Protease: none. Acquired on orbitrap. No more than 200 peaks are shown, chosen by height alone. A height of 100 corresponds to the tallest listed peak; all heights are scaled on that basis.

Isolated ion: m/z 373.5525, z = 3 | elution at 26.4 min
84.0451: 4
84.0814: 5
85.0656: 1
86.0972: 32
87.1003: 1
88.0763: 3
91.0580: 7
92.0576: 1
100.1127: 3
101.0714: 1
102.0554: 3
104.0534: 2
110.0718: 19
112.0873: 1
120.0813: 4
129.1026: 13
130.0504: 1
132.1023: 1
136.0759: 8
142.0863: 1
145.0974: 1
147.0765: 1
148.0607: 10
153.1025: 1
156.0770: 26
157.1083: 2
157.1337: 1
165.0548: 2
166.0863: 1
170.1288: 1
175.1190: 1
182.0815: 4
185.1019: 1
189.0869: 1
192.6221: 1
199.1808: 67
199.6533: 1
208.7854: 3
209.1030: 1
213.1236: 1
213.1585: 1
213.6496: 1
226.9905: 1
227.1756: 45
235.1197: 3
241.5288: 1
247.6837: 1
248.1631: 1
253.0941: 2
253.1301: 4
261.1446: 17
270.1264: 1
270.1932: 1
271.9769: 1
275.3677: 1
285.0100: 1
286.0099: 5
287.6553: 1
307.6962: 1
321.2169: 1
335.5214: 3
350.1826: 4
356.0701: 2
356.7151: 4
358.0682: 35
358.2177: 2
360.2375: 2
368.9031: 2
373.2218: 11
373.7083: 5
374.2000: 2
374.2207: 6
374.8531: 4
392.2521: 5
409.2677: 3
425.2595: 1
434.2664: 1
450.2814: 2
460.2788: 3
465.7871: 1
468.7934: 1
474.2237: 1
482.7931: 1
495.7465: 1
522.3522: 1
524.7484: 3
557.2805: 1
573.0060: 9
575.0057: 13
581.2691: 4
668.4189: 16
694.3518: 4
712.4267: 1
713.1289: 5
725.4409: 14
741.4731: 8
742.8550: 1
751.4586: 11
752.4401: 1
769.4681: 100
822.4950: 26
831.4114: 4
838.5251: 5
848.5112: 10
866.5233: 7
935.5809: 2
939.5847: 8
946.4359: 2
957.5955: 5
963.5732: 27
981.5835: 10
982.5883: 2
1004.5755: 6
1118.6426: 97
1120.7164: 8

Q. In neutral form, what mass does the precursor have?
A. Take the m/z, subtract 1.00728, multiply what remains by 3, and you get 1117.636 Da.

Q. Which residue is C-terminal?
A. Residue: histidine (H).

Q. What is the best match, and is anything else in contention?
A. RRIIETPPH (confident)

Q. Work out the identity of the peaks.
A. 156.0770 y1 | 253.1301 y2 | 350.1826 y3 | 157.1083 b2²⁺ | 213.6496 b3²⁺ | 270.1932 b4²⁺ | 668.4189 b5 | 769.4681 b6 | 866.5233 b7 | 963.5732 b8 | 235.1197 y2-H2O | 409.2677 b3-NH3 | 522.3522 b4-NH3 | 751.4586 b6-H2O | 752.4401 b6-NH3 | 848.5112 b7-H2O | 741.4731 a6 | 838.5251 a7 | 935.5809 a8 | 1118.6426 parent | 84.0451 imm(E-H2O) | 86.0972 imm(L/I) | 102.0554 imm(E) | 110.0718 imm(H) | 112.0873 imm(R-NH3) | 87.1003 imm(L/I) M+1

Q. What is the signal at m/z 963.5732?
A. At m/z 963.5732 the ion is b8, which denotes the first 8 residues (RRIIETPP), charge 1+.

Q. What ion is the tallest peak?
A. The peak at m/z 769.4681 is the ion b6, which here means the first 6 residues (RRIIET), charge 1+.